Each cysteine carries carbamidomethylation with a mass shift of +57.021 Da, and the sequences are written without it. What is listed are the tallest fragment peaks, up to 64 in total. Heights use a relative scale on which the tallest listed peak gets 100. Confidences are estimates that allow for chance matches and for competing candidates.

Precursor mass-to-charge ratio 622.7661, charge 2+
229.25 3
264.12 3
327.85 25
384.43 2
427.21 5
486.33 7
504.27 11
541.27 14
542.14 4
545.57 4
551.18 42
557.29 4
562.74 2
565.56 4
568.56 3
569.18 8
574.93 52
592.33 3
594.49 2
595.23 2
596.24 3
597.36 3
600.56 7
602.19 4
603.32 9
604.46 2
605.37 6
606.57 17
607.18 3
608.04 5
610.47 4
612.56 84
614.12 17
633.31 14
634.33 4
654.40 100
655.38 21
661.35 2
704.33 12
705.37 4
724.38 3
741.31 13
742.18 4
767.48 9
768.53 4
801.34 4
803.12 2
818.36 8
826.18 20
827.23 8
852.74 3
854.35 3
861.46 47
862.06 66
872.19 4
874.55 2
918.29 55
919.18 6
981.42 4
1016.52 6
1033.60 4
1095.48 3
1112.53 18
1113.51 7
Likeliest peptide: AGDFLEANYMN
Chance of being right: 0.99
Lower-ranked matches: none
Mods: none; Elemental formula: C54H77N13O19S; Calculated mass: 1243.5179 Da; Precursor mass error: -0.2 ppm; Explained intensity: 18%; Bond coverage: 7 of 10; Protein match: Complement C3 (C3, P01024); Position in protein: 1172-1182
Ions assigned: 264.12 (y2), 427.21 (y3), 486.33 (b5-18), 504.27 (b5), 541.27 (y4), 542.14 (y4 M+1), 595.23 (y5-17), 633.31 (b6), 634.33 (b6 M+1), 704.33 (b7), 705.37 (b7 M+1), 724.38 (y6-17), 741.31 (y6), 742.18 (y6 M+1), 801.34 (b8-17), 818.36 (b8), 854.35 (y7), 981.42 (b9), 1095.48 (b10-17), 1112.53 (b10), 1113.51 (b10 M+1)

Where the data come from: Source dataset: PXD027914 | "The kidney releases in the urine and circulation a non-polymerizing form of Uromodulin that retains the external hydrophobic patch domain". The sample is from Homo sapiens. Proteolysis: trypsin. Fragmentation by CID. Low-resolution MS/MS; allow 0.5 m/z on fragment masses.